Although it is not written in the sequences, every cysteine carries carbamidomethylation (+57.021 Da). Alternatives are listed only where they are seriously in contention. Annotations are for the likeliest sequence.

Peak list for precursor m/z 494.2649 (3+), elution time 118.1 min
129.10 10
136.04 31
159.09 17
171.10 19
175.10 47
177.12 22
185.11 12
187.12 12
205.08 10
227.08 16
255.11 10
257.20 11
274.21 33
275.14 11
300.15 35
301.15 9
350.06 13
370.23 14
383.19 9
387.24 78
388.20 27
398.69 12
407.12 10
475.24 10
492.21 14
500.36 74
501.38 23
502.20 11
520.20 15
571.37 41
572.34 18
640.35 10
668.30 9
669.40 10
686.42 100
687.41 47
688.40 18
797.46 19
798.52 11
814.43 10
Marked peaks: {"175.10": "y(1)", "274.21": "y(2)", "387.24": "y(3)", "500.36": "y(4)", "571.37": "y(5)", "686.42": "y(6)", "814.43": "y(7)", "171.10": "b(2)", "300.15": "b(3)", "520.20": "b(5)", "370.23": "y(3)-NH3", "669.40": "y(6)-NH3", "797.46": "y(7)-NH3", "492.21": "a(5)", "136.04": "Imm-Y", "388.20": "y(3) isotope", "501.38": "y(4) isotope", "572.34": "y(5) isotope", "687.41": "y(6) isotope", "798.52": "y(7)-NH3 isotope"}
Peptide call: LGEYGFQN[+0.9840]AILVR (confidence 90%)
Chemical formula: C68H105N17O20 | Calculated mass: 1479.7722 Da | Explained intensity: 73% | Neutral mass: 1479.773 Da | Order taken from the database: L1-G2, Y4-G5

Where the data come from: The biological material was derived from Mus musculus. Digestion enzyme: trypsin. Fragment tolerance: 0.5 m/z.